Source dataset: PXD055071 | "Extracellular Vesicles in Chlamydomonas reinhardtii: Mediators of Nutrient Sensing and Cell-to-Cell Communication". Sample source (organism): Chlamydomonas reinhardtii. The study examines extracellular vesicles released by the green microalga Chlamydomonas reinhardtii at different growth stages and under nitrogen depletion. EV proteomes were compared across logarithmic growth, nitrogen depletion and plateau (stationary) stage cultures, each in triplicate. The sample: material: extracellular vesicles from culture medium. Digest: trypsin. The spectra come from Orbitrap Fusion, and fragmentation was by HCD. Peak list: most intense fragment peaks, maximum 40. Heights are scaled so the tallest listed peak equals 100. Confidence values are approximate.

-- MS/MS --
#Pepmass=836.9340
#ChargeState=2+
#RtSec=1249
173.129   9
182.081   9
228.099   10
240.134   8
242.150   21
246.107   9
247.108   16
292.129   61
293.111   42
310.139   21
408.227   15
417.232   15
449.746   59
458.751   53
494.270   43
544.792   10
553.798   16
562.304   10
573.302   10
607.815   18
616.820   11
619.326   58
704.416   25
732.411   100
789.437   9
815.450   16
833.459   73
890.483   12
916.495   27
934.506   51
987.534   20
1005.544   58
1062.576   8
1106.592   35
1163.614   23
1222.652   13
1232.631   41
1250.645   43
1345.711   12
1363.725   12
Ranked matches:
- (+229.16)-ASSSGITTATGSLQY (99%)
Modifications: a TMT 6/10/11-plex tag on the N-terminus
Elemental formula: C68[13C]4H118N17[15N]O27
Monoisotopic mass: 1671.8518 Da
Mass error: +1.0 ppm
Matched intensity: 72%
Bond coverage: 11 of 14
Termini: one end was not made by the enzyme
Peak assignments: 732.41 b6; 833.46 b7; 292.13 y2-H2O; 1005.54 b9; 619.33 b5; 934.51 b8; 1250.65 b12; 293.11 y2-NH3; 1232.63 b12-H2O; 1106.59 b10; 916.50 b8-H2O; 704.42 a6; 1163.61 b11; 242.15 int(LQ); 310.14 y2; 987.53 b9-H2O; 815.45 b7-H2O; 1222.65 a12; 1363.73 b13; 1345.71 b13-H2O; 562.30 b4; 228.10 int(TGS-H2O); 182.08 y1; 246.11 int(TGS)